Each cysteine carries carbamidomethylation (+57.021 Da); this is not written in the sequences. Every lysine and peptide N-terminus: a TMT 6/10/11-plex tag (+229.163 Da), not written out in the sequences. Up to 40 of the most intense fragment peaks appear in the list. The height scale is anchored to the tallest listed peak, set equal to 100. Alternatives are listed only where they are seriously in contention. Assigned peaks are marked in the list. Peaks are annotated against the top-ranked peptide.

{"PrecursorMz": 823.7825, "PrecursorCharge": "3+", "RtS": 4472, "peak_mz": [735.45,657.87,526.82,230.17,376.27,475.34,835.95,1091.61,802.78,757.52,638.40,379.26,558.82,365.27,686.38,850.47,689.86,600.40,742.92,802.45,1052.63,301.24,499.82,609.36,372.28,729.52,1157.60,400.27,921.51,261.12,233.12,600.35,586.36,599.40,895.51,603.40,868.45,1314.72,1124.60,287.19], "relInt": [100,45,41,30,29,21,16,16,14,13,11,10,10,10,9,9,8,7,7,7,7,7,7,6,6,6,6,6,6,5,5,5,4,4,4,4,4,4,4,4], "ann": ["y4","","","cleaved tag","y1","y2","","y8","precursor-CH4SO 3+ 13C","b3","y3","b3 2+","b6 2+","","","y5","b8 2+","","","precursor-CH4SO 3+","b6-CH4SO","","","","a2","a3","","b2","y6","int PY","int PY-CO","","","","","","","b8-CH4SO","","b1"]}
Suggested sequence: GLKPM(ox)DFN(deam)GLADPYVK 95%
Theoretical neutral mass: 2468.3594 Da
Precursor mass error: -13.6 ppm
Backbone bonds with an ion: 11 of 15
Source protein: Double C2-like domain-containing protein alpha (Doc2a, Q7TNF0)
Protein's organism: Mus musculus
Observed mass: 2468.326 Da
Order taken from the database: P4-D6, F7-N8, G9-L10

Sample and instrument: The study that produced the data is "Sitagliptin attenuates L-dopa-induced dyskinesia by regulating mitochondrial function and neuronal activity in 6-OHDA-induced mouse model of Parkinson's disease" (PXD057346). The sample was sourced from Mus musculus. Peptides were produced with trypsin as the protease. MS/MS on Orbitrap Exploris 240, fragmentation by HCD.